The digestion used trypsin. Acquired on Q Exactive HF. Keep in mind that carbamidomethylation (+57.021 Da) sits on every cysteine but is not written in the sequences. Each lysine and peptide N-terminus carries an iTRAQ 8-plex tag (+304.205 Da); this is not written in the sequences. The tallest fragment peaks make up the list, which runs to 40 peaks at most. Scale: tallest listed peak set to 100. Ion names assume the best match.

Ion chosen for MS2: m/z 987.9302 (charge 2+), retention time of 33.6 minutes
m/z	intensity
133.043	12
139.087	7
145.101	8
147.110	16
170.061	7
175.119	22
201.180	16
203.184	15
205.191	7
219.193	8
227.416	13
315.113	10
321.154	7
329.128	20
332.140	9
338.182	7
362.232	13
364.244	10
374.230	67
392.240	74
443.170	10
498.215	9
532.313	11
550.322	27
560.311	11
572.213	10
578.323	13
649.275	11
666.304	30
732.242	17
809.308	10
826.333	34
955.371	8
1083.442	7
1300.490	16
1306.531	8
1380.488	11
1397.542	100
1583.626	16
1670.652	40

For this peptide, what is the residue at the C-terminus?
Arginine [R].

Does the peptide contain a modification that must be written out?
No modifications to list.

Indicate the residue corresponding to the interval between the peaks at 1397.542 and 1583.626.
The interval measures 186.084 and matches tryptophan (W), residue mass 186.079.

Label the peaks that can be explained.
175.119 y1, 338.182 y2, 498.215 y3, 666.304 y5, 826.333 y6, 955.371 y7, 1083.442 y8, 1300.490 y10, 1397.542 y11, 1583.626 y12, 392.240 b1, 578.323 b2, 321.154 y2-17, 649.275 y5-17, 809.308 y6-17, 560.311 b2-18, 364.244 a1, 550.322 a2, 315.113 int(PGC), 329.128 int(CPA), 443.170 int(PGCQ), 572.213 int(PGCQE), 732.242 int(PGCQEC), 133.043 imm(C(cam))

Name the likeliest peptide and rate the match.
SWPGCQECPACYR
Est. probability: 99%